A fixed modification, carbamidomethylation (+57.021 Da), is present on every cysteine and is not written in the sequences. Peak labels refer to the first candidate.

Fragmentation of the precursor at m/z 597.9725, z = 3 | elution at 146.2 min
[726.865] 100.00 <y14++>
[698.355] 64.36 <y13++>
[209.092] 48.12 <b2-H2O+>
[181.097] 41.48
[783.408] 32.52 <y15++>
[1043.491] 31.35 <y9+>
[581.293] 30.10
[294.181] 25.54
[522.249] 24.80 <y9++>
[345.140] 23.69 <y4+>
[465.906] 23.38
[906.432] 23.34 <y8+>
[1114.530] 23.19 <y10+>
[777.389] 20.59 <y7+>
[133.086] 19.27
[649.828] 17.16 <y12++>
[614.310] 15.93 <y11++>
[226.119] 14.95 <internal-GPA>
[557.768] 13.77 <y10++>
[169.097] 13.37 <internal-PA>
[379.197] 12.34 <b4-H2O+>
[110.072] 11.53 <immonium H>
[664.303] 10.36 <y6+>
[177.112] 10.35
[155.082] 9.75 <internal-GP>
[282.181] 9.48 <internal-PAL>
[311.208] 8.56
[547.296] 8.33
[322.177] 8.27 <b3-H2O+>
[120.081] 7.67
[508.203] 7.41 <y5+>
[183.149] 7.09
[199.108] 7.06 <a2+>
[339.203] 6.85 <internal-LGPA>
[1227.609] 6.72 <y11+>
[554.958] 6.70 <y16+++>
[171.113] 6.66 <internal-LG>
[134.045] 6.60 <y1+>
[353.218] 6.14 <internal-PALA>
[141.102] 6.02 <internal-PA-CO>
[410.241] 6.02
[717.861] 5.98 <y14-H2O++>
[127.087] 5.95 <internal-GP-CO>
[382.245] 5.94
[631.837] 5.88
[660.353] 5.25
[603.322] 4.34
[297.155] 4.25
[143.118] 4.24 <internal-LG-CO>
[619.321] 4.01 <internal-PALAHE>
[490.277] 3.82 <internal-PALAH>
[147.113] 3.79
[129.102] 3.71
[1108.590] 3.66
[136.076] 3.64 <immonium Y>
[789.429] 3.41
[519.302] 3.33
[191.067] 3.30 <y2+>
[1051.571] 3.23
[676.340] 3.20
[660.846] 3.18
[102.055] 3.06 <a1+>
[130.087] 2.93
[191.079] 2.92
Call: EPLGPALAHELRYPGGD
Estimated confidence: 0.99
Theoretical neutral mass: 1790.8951 Da
Species: Homo sapiens
Measured neutral mass: 1790.896 Da
Order taken from the database: P14-G15

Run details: The sample derives from Homo sapiens. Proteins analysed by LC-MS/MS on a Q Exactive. The sample: method: Q Exactive, LC-MS/MS. Fragmentation | HCD.